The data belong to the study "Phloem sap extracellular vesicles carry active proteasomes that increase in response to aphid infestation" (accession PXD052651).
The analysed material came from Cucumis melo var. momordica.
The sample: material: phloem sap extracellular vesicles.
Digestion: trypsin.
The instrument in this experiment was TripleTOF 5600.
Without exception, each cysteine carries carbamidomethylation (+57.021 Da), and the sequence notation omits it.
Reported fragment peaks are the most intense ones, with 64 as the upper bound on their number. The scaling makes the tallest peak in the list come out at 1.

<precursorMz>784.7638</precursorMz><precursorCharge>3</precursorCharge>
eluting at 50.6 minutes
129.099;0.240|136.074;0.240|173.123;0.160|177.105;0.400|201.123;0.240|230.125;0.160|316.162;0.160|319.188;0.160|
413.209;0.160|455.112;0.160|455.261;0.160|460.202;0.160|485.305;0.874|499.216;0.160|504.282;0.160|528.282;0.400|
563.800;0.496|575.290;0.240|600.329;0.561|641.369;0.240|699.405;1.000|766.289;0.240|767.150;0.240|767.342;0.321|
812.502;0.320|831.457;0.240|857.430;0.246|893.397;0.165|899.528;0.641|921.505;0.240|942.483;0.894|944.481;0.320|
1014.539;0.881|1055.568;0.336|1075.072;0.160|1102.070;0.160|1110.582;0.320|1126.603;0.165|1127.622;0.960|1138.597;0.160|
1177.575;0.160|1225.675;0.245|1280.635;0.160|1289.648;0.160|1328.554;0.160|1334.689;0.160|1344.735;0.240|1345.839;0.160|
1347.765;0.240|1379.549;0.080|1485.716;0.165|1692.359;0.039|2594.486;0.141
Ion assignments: y4 = 485.31 | y5 +D = 600.33 | y6 +V = 699.41 | y7 +L = 812.50 | y8 +S = 899.53 | y9 +D = 1014.54 | y10 +L = 1127.62 | b9 = 942.48 | b10 +L = 1055.57 | b10++ = 528.28 | b11 +A = 1126.60 | b11++ = 563.80 | b12 +V = 1225.68 | int SL = 201.12
Possible sequences: {"LADKCPSAVLAVLDSLVDPLQK": 0.90}
Molecular formula: C104H178N26O33S
Calculated mass: 2351.2770 Da
Share of listed intensity explained: 51%
Backbone bonds with an ion: 10 of 21
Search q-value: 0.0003